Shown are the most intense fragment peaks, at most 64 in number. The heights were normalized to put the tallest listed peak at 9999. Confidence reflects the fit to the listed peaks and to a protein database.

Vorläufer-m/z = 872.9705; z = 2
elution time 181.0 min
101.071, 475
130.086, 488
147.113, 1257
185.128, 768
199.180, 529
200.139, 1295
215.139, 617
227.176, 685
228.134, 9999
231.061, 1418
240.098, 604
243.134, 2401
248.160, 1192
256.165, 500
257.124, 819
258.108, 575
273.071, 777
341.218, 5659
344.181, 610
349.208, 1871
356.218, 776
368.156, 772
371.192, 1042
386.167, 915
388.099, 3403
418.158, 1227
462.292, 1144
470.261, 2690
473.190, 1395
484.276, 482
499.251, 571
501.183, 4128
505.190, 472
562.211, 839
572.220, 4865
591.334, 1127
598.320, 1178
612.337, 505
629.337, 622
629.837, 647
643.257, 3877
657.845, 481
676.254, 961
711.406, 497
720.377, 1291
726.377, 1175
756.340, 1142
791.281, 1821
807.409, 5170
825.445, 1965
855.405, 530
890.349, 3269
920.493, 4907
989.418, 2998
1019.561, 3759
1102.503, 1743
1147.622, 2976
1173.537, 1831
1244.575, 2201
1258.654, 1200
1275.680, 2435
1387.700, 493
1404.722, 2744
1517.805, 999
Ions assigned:
101.071  imm Q
130.086  y1-17
147.113  y1
199.180  IL-28 internal
200.139  a2
215.139  LT internal
227.176  IL internal
228.134  b2
240.098  EQ-18 internal
243.134  LE internal
248.160  y2
257.124  QQ internal
258.108  EQ internal
341.218  b3
344.181  ELT internal
349.208  y3
356.218  ILE internal
368.156  EQQ-18 internal
371.192  LEQ internal
386.167  EQQ internal
462.292  y4
470.261  b4
484.276  ILEQ internal
499.251  LEQQ internal
591.334  y5
598.320  b5
629.337  y11-18^2
629.837  y11-18^2 isotope
720.377  y6
726.377  b6
807.409  y7
825.445  b7
920.493  y8
1019.561  y9
1147.622  y10
1258.654  y11-17
1275.680  y11
1387.700  y12-17
1404.722  y12
1517.805  y13
Putative peptide: (+43.01)-AILEQQVLSEELTTK
Reliability: confident, 99%
Close rivals: none close
Modified residues: carbamylation on the N-terminus
Chemical formula: C75H129N19O28
Precursor error: +0.6 ppm
Matched intensity: 63%
Bonds covered: 13 of 14
Organism: Homo sapiens
Stretches of unproven order: A1-I2

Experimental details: Source organism: Homo sapiens. Recorded for this sample: material: cells; strain: 143B.TK- and its rho0 derivative (mixed); method: SILAC labelling, Q Exactive; silac mix: rho0 cells versus parental 143B.TK- cells. The digest was prepared with trypsin. Precursors were fragmented using HCD.